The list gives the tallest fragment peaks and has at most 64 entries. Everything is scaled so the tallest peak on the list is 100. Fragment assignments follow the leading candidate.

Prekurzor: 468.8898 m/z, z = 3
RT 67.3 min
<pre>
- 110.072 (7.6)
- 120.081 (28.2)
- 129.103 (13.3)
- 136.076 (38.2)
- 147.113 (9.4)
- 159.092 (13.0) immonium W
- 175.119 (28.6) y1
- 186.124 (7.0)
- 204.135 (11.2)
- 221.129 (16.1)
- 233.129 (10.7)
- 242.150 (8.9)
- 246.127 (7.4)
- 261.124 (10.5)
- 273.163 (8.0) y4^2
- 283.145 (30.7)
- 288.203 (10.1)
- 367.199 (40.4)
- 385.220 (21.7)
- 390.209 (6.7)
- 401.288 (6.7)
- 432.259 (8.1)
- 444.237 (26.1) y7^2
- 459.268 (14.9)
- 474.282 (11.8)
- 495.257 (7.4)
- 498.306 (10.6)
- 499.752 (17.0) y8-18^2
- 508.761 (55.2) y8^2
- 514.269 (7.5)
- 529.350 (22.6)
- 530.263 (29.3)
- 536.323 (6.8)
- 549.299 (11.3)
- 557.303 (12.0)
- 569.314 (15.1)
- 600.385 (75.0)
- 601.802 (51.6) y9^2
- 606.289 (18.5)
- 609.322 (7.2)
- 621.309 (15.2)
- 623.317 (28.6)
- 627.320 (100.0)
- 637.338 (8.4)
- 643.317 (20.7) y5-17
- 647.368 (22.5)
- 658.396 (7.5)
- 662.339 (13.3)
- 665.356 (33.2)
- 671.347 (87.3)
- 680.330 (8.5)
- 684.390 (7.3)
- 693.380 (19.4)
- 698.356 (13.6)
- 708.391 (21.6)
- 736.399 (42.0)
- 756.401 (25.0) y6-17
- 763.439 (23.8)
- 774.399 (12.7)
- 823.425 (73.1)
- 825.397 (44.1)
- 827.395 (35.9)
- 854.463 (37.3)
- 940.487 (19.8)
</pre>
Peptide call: DSWENLDRVDR
Confidence: very high
Mods: none | Molecular formula: C58H89N19O22 | Monoisotopic mass: 1403.6430 Da | Precursor error: +3.3 ppm | Share of listed intensity explained: 17% | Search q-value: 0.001 | Source protein: Microneme protein 21 (TGRH88_042550, A0A7J6K0L7) | Location: 283-293 | Organism: Toxoplasma gondii | Neutral mass: 1403.648 Da

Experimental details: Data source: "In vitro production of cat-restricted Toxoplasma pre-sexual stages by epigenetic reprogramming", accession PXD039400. The study's record names Homo sapiens and Toxoplasma gondii RH. Recorded for this sample: strain: RH AP2XII-1 mAID / AP2XI-2 mAID; material: infected human foreskin fibroblast cells; genotype: AP2XII-1 and AP2XI-2 conditional double knockdown (auxin-inducible degron); treatment: indole-3-acetic acid (AP2 depletion); time: 48 h; medium: DMEM with 10% fetal bovine serum. Protease: trypsin. Mass spectrometer used: Q Exactive HF.